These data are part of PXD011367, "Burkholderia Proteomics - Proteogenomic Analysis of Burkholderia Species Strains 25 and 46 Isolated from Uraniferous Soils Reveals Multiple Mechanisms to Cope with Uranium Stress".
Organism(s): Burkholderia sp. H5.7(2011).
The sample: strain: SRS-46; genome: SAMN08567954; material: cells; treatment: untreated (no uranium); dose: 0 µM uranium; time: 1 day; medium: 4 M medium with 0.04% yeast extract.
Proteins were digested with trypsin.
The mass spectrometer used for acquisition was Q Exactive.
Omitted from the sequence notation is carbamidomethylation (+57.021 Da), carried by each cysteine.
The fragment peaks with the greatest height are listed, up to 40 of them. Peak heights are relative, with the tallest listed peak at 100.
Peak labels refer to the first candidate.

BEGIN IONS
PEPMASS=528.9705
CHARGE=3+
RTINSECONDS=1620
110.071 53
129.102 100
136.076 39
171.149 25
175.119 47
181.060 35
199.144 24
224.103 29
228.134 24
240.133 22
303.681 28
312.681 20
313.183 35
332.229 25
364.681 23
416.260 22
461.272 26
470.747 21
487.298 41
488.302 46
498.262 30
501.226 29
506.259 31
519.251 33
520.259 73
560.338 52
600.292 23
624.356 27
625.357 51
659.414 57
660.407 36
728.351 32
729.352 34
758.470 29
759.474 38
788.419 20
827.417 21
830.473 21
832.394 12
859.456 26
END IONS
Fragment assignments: 129.10 y1-H2O, 332.23 y3, 364.68 b7++, 461.27 y4, 501.23 b5, 560.34 y5, 600.29 b6, 659.41 y6, 728.35 b7, 758.47 y7, 827.42 b8
Rank 1: DKAADVQVVVVEKGK
Estimated confidence: 99%
Molecular formula: C69H121N19O23
Monoisotopic mass: 1583.8883 Da
Error: +0.9 ppm
Explained intensity: 31%
Observed mass: 1583.890 Da
Stretches of unproven order: D1-D5, K13-K15